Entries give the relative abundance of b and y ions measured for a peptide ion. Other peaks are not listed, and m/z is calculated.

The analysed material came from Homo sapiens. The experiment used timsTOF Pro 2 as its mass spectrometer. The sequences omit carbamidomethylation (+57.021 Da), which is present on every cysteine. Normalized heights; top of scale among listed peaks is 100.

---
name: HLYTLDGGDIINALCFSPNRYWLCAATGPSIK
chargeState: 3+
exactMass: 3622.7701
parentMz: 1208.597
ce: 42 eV
mzs: [414.214, 501.303, 515.261, 743.372, 800.394, 972.442, 1203.619, 1213.591, 1383.690, 1441.210, 1496.774, 1562.244]
intensities: [25, 73, 79, 62, 43, 34, 92, 37, 100, 63, 8, 57]
annotation: ["b(3)", "y(5)", "b(4)", "b(6)", "b(7)", "b(9)", "y(11)", "y(21)^2+", "b(13)", "y(26)^2+", "b(14)", "b(27)^2+"]

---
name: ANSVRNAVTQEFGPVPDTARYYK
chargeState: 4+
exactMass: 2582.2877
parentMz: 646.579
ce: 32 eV
mzs: [273.119, 321.670, 401.216, 406.722, 457.246, 507.256, 521.275, 556.790, 585.797, 605.317, 629.341, 633.828, 642.332, 659.331, 687.842, 707.362, 713.369, 771.883, 801.425, 812.437, 835.912, 886.436, 913.485, 916.452, 1013.505, 1041.544, 1170.586, 1209.626, 1266.648, 1374.676, 1413.716, 1542.759]
intensities: [30, 81, 32, 21, 49, 100, 44, 32, 62, 76, 30, 62, 30, 36, 40, 53, 68, 60, 17, 56, 39, 25, 35, 24, 49, 17, 45, 26, 32, 23, 14, 21]
annotation: ["b(3)", "b(6)^2+", "y(6)^2+", "b(8)^2+", "b(9)^2+", "y(8)^2+", "b(10)^2+", "y(9)^2+", "b(11)^2+", "y(10)^2+", "y(4)", "y(11)^2+", "b(6)", "b(12)^2+", "b(13)^2+", "y(12)^2+", "b(7)", "y(13)^2+", "y(6)", "b(8)", "y(14)^2+", "y(15)^2+", "b(9)", "y(7)", "y(8)", "b(10)", "b(11)", "y(10)", "y(11)", "b(13)", "y(12)", "y(13)"]

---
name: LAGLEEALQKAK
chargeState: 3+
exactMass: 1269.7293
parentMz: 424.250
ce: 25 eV
mzs: [242.150, 346.245, 484.277, 543.811, 579.330, 587.388, 658.425, 684.356, 787.467, 916.510, 1029.594]
intensities: [52, 80, 55, 67, 77, 100, 24, 46, 55, 19, 15]
annotation: ["b(3)", "y(3)", "b(5)", "y(10)^2+", "y(11)^2+", "y(5)", "y(6)", "b(7)", "y(7)", "y(8)", "y(9)"]

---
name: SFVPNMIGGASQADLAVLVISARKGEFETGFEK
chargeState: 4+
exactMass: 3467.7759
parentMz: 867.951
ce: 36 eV
mzs: [235.108, 334.176, 431.229, 545.272, 581.293, 676.312, 699.854, 789.396, 799.912, 846.418, 849.446, 857.404, 955.523, 974.476, 991.041, 1043.468, 1105.097, 1140.615, 1248.161, 1327.664, 1340.701, 1397.243]
intensities: [46, 78, 33, 57, 45, 71, 67, 52, 49, 76, 70, 45, 90, 48, 8, 100, 66, 80, 57, 32, 40, 46]
annotation: ["b(2)", "b(3)", "b(4)", "b(5)", "y(5)", "b(6)", "y(12)^2+", "b(7)", "y(14)^2+", "b(8)", "y(15)^2+", "y(7)", "y(17)^2+", "b(10)", "y(18)^2+", "y(9)", "y(20)^2+", "y(21)^2+", "y(23)^2+", "y(11)", "y(26)^2+", "y(27)^2+"]

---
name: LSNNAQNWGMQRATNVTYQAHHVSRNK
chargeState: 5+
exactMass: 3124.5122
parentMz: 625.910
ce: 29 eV
mzs: [429.209, 439.241, 474.760, 500.246, 504.289, 620.321, 628.305, 670.845, 700.828, 720.379, 740.416, 742.348, 777.400, 843.892, 877.475, 893.426, 948.512, 985.449, 1116.489]
intensities: [29, 43, 100, 41, 33, 32, 30, 69, 37, 57, 28, 21, 35, 44, 22, 17, 20, 26, 41]
annotation: ["b(4)", "y(7)^2+", "y(8)^2+", "b(5)", "y(4)", "y(10)^2+", "b(6)", "y(11)^2+", "b(12)^2+", "y(12)^2+", "y(6)", "b(7)", "y(13)^2+", "b(15)^2+", "y(7)", "b(16)^2+", "y(8)", "b(9)", "b(10)"]

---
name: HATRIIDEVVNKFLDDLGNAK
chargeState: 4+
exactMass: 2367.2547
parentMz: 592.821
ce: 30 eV
mzs: [346.714, 404.227, 468.749, 502.298, 518.283, 560.803, 567.817, 617.325, 624.838, 667.359, 688.886, 716.893, 732.352, 762.420, 838.928, 845.436, 895.470, 936.490, 992.505, 1035.558, 1120.600, 1134.627, 1234.643, 1248.670]
intensities: [66, 68, 82, 53, 100, 41, 62, 91, 66, 30, 73, 41, 59, 86, 90, 28, 32, 41, 63, 67, 37, 27, 28, 46]
annotation: ["b(6)^2+", "b(7)^2+", "b(8)^2+", "y(5)", "b(9)^2+", "y(10)^2+", "b(10)^2+", "y(6)", "b(11)^2+", "y(12)^2+", "b(12)^2+", "y(13)^2+", "y(7)", "b(13)^2+", "y(15)^2+", "y(8)", "y(16)^2+", "b(8)", "y(9)", "b(9)", "y(10)", "b(10)", "y(11)", "b(11)"]

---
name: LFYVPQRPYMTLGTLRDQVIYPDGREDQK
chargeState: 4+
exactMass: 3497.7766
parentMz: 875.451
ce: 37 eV
mzs: [261.160, 366.685, 390.198, 424.223, 472.725, 523.292, 554.257, 620.344, 944.443, 995.503, 1026.540, 1052.045, 1107.506, 1140.104, 1196.646, 1249.621, 1278.178, 1298.147, 1384.217, 1396.708]
intensities: [38, 51, 52, 45, 100, 44, 46, 30, 45, 33, 51, 9, 50, 19, 42, 40, 10, 24, 55, 22]
annotation: ["b(2)", "y(6)^2+", "y(3)", "b(3)", "y(8)^2+", "b(4)", "y(9)^2+", "b(5)", "y(8)", "y(17)^2+", "b(17)^2+", "y(18)^2+", "y(9)", "b(19)^2+", "b(20)^2+", "y(21)^2+", "b(21)^2+", "y(22)^2+", "b(23)^2+", "b(11)"]